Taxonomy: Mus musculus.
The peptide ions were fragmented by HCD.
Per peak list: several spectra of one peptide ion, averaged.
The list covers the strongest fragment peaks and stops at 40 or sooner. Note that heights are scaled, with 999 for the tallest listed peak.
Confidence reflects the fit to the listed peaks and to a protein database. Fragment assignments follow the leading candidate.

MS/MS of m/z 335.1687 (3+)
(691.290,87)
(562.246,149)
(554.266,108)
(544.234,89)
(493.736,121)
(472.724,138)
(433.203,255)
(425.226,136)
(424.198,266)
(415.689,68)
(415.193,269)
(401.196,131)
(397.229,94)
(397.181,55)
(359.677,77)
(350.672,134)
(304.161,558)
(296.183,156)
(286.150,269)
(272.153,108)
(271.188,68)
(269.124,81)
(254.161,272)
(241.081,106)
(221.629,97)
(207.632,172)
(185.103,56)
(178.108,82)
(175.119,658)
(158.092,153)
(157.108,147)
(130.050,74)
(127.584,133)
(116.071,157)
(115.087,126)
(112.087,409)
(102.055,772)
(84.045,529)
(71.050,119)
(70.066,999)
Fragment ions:
175.119 → y1
304.161 → y2
433.203 → y3
562.246 → y4
691.290 → y5
424.198 → y6 2+
157.108 → b2 2+
221.629 → b3 2+
286.150 → b4 2+
350.672 → b5 2+
415.193 → b6 2+
158.092 → y1-NH3
544.234 → y4-H2O
415.689 → y6-NH3 2+
296.183 → b2-NH3
425.226 → b3-NH3
554.266 → b4-NH3
84.045 → Imm-E-H2O
102.055 → Imm-E
112.087 → Imm-R-NH3
Call: RREEEER
Certainty: 55%
Other contenders: REREEER (35%)